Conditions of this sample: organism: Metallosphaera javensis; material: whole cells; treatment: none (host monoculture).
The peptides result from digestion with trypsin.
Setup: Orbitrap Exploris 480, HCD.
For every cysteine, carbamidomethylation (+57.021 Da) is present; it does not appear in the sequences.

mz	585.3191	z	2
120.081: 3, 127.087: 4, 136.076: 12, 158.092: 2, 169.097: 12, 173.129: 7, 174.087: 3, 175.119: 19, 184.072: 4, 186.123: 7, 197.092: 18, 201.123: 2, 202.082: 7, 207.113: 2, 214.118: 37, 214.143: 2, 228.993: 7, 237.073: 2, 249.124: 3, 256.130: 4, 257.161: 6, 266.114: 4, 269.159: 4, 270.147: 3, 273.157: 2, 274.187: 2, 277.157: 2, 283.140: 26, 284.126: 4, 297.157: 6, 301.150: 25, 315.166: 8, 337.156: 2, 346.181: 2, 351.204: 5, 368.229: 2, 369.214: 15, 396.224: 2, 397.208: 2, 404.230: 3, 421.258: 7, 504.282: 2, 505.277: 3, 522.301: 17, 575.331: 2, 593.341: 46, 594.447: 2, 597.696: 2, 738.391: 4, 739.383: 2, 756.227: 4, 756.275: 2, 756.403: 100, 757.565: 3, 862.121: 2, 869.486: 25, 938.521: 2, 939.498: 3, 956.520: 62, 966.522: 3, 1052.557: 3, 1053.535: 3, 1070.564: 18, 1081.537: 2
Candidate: VNSLYATFVR
Match confidence: 99%
Not ruled out: none close
Molecular formula: C54H84N14O15 | Monoisotopic mass: 1168.6241 Da | Mass error: -0.4 ppm | Matched intensity: 85% | Backbone bonds with an ion: 9 of 9 | Measured neutral mass: 1168.624 Da
Matched peaks: [(175.119, "y1"), (274.187, "y2"), (421.258, "y3"), (522.301, "y4"), (593.341, "y5"), (756.403, "y6"), (869.486, "y7"), (956.520, "y8"), (1070.564, "y9"), (214.118, "b2"), (301.150, "b3"), (158.092, "y1-NH3"), (257.161, "y2-NH3"), (404.230, "y3-NH3"), (505.277, "y4-NH3"), (575.331, "y5-H2O"), (738.391, "y6-H2O"), (739.383, "y6-NH3"), (939.498, "y8-NH3"), (1052.557, "y9-H2O"), (1053.535, "y9-NH3"), (197.092, "b2-NH3"), (283.140, "b3-H2O"), (284.126, "b3-NH3"), (396.224, "b4-H2O"), (397.208, "b4-NH3"), (186.123, "a2"), (273.157, "a3"), (173.129, "SL-CO internal"), (174.087, "NS-CO internal"), (184.072, "NS-H2O internal"), (201.123, "SL internal"), (202.082, "NS internal"), (249.124, "TF internal"), (277.157, "LY internal"), (297.157, "NSL-H2O internal"), (315.166, "NSL internal"), (120.081, "imm(F)"), (136.076, "imm(Y)")]